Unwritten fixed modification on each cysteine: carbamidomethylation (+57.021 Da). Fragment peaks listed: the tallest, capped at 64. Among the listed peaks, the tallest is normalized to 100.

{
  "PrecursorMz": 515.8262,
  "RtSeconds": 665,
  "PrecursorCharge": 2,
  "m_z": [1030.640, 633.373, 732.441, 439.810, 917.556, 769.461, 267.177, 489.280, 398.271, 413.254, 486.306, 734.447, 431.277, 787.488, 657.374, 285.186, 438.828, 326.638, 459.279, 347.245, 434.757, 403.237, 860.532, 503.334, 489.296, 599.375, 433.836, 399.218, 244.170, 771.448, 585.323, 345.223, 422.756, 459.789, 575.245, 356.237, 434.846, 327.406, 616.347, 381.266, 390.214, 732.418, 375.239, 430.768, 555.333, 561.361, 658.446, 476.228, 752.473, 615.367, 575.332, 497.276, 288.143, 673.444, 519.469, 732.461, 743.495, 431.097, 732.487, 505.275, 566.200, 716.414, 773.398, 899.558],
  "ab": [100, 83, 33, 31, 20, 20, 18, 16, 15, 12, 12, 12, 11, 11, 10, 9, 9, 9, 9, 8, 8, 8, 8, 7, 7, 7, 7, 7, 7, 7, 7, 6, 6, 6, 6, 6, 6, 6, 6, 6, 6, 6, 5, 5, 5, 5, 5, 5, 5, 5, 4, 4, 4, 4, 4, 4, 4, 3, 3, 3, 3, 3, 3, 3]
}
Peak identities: 244.170 y2+ | 486.306 y4+ | 633.373 y5+ | 732.441 y6+ | 860.532 y7+ | 430.768 y7++ | 917.556 y8+ | 459.279 y8++ | 398.271 b4+ | 673.444 b6+ | 787.488 b7+ | 616.347 y5-NH3+ | 769.461 b7-H2O+ | 1030.640 precursor+ | 375.239 internal KVF | 390.214 internal FKN | 489.280 internal VFKN | 503.334 internal KVFK
Suggested sequence: IGKVFKNPK [99%]
Modifications: none
Formula: C49H83N13O11
Theoretical neutral mass: 1029.6335 Da
Mass error: +4.2 ppm
Matched intensity: 54%
Bonds covered: 7 of 8
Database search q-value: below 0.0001
From protein: Chymotrypsinogen B (P00767)
Location: 85-93
Protein's organism: Bos taurus
Neutral mass: 1029.638 Da
Residues the ladder does not order: P8-K9

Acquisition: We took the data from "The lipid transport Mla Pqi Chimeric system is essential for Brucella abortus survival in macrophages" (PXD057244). The sample comes from Brucella abortus. Recorded for this sample: material: cell lysate; extract: Strep-tag affinity pull-down of MpcA (MagStrep XT beads). Peptides were produced with trypsin as the protease. The instrument was timsTOF Pro.